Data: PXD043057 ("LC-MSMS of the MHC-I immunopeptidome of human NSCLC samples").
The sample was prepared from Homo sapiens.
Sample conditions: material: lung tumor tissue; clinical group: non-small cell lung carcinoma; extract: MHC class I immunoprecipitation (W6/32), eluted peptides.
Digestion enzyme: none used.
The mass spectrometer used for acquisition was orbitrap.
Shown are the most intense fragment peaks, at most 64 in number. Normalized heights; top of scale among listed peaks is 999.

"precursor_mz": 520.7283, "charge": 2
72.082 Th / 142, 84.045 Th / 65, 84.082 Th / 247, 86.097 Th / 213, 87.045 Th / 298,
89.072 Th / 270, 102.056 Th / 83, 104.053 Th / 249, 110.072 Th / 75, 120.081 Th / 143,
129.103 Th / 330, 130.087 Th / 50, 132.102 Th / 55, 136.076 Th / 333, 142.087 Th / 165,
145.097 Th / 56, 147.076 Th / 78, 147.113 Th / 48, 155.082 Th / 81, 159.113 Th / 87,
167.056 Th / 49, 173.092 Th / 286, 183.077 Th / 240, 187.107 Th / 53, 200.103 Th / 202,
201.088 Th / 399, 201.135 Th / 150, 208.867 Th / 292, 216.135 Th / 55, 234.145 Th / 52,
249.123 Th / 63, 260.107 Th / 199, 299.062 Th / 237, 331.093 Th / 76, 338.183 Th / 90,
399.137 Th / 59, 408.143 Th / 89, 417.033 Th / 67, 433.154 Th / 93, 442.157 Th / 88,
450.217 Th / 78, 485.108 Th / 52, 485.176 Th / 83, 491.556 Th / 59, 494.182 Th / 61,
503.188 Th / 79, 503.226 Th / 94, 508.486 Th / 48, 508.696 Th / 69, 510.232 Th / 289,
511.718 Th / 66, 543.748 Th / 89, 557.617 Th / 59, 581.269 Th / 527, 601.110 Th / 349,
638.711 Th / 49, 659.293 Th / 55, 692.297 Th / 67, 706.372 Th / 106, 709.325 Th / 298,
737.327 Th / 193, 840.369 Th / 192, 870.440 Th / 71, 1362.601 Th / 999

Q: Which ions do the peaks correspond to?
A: 581.27 (y5); 201.09 (b2); 136.08 (immonium Y); 709.33 (y6); 510.23 (y4); 173.09 (a2); 104.05 (immonium M); 183.08 (b2-H2O); 840.37 (y7); 338.18 (y2); 102.06 (immonium E); 692.30 (y6-NH3); 511.72 (precursor-H2O 2+); 84.05 (immonium E-H2O)

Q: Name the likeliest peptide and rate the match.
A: AEMQAGDRY
Est. probability: 99%

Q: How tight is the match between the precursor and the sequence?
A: The m/z calculates to 520.7269, so the error is +2.6 ppm.